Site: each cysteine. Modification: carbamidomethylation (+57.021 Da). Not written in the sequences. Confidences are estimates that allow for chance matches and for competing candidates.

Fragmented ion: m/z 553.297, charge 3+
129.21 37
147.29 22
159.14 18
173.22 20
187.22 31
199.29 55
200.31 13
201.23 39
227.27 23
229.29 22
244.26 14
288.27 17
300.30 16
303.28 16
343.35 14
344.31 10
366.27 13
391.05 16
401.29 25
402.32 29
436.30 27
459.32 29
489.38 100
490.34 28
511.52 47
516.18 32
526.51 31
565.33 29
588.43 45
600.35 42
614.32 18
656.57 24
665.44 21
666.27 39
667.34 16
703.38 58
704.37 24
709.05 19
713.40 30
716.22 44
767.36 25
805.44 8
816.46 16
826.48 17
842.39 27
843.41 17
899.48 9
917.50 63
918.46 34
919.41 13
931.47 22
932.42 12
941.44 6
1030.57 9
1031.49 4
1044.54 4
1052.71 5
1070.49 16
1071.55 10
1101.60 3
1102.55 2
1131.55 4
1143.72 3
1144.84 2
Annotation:
  303.28 y2 +QR
  402.32 y3 +V
  489.38 y4 +S
  588.43 y5 +V
  703.38 y6 +D
  816.46 y7 +L
  931.47 y8 +D
  1044.54 y9 +L
  1131.55 y10 +S
  665.44 y12^2 +PT
  201.23 b2 +VT
  614.32 b7
  842.39 b9 +LD
  1070.49 b11 +LD
  656.57 y12-H2O^2
  1052.71 b11-H2O
  173.22 a2
  244.26 a3
  490.34 y4 isotope
  704.37 y6 isotope
  843.41 b9 isotope
  932.42 y8 isotope
  1071.55 b11 isotope
Putative peptide: VTAGPTSLDLDVSVQR [confident, 99%]
Modified residues: none; Chemical formula: C70H120N20O26; Calculated mass: 1656.8683 Da; Cleavages seen: 11 of 15; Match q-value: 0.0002; Species: Mus musculus; Observed mass: 1656.869 Da; Stretches of unproven order: V1-T2, A3-G4, P5-T6, Q15-R16

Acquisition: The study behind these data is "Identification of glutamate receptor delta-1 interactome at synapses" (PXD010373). Species sampled: Mus musculus. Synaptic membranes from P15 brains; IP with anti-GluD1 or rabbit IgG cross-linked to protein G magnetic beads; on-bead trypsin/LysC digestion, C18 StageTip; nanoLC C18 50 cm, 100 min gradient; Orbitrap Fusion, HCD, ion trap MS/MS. Conditions of this sample: strain: Swiss; material: brain synaptic membrane fraction; time: postnatal day 15; extract: immunoprecipitation, on-bead tryptic digest. The protease here was trypsin. The fragmentation method was HCD, and the measurements were made on Orbitrap Fusion Lumos. Fragment masses are of low resolution, good to about 0.5 m/z.